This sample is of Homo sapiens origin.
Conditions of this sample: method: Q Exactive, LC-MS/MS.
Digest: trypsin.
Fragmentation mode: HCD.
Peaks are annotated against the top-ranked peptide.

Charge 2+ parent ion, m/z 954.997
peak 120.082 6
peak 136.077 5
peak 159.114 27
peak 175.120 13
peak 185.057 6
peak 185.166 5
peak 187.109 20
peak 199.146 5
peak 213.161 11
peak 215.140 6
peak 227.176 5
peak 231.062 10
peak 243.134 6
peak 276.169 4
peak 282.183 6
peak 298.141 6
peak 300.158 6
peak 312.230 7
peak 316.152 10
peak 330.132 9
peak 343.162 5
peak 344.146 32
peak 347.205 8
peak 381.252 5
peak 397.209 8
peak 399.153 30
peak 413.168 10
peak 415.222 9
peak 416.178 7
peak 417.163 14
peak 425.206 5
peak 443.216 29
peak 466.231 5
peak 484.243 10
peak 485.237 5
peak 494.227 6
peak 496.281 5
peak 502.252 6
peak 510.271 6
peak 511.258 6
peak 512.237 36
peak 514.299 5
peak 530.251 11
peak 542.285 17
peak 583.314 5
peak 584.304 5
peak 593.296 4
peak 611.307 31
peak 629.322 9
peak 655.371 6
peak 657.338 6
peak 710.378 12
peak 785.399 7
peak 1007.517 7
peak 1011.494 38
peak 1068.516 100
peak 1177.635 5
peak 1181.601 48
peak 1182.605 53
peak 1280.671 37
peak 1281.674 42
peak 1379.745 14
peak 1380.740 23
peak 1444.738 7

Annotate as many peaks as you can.
175.120 is y1 | 276.169 is y2 | 347.205 is y3 | 510.271 is y4 | 657.338 is y5 | 785.399 is y6 | 1011.494 is y8 | 1068.516 is y9 | 1181.601 is y10 | 1280.671 is y11 | 1379.745 is y12 | 187.109 is b2 | 417.163 is b4 | 530.251 is b5 | 629.322 is b6 | 399.153 is b4-H2O | 512.237 is b5-H2O | 611.307 is b6-H2O | 710.378 is b7-H2O | 159.114 is a2 | 502.252 is a5 | 185.166 is int IV-CO | 199.146 is int VV | 213.161 is int IV | 231.062 is int N[+0.9840]D | 312.230 is int IVV | 330.132 is int VN[+0.9840]D | 344.146 is int N[+0.9840]DI | 397.209 is int LGPE | 443.216 is int VN[+0.9840]DI | 120.082 is immonium F | 136.077 is immonium Y | 1182.605 is y10 isotope | 1281.674 is y11 isotope | 1380.740 is y12 isotope

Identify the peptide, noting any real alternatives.
SVN[+0.9840]DIVVLGPEQFYATR - 99%

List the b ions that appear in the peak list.
b2, b4, b5 and b6.

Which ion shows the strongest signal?
m/z 1068.516: y9, the last 9 residues (GPEQFYATR), charge 1+.